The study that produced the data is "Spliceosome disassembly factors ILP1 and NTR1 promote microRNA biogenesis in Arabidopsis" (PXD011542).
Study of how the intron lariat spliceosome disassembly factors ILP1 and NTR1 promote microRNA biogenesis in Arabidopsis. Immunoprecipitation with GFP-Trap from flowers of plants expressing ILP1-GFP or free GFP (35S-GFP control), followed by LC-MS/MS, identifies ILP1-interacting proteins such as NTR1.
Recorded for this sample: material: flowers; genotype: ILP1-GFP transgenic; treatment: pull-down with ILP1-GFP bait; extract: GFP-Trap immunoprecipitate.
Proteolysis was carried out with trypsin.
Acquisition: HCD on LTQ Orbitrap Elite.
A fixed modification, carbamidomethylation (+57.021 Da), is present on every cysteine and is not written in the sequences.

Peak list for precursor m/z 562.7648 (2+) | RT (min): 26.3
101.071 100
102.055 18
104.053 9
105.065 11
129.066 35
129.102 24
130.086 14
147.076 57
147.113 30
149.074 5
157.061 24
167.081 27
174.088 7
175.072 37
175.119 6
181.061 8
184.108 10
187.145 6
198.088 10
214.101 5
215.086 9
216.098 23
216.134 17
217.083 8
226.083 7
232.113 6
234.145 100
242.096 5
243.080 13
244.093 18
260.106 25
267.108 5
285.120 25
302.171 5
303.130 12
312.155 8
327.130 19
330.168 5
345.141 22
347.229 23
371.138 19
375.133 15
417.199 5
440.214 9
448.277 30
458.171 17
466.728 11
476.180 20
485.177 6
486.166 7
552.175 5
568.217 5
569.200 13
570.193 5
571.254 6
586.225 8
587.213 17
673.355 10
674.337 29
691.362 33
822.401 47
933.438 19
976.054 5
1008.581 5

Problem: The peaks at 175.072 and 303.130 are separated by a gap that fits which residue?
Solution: The difference is 128.058, which corresponds to glutamine (Q), residue mass 128.059.

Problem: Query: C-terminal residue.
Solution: K = lysine.

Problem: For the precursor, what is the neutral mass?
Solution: Applying (m/z − 1.00728) × 2 yields 1123.515 Da.

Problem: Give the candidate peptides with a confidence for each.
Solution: SSQMQDTISK (confidence 0.99)

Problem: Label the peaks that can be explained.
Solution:
y2: 234.145
Q immonium: 101.071
a2: 147.076
y7: 822.401
b2: 175.072
y6: 691.362
y1: 147.113
y4: 448.277
y6-17: 674.337
int QM: 260.106
b3-18: 285.120
b2-18: 157.061
y1-18: 129.102
int SQ: 216.098
y3: 347.229
int QDT: 345.141
int MQDT: 476.180
int QDT-18: 327.130
y8-17: 933.438
int QD: 244.093
y2-18: 216.134
int MQD: 375.133
y1-17: 130.086
b3: 303.130
y8-18(2+): 466.728
y6-18: 673.355
int SQ-18: 198.088
M immonium: 104.053
int DT: 217.083
int DTI-18: 312.155
int QM-28: 232.113
int DTIS: 417.199
int DTI: 330.168
int TIS: 302.171

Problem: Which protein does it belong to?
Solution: Endoribonuclease Dicer homolog 1 (DCL1, Q9SP32), residues 709 to 718; number of other genes with the same peptide: 2.

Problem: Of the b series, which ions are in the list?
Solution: b2 and b3.

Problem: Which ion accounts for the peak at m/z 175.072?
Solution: m/z 175.072 is assigned as b2, that is, the first 2 residues (SS), charge 1+.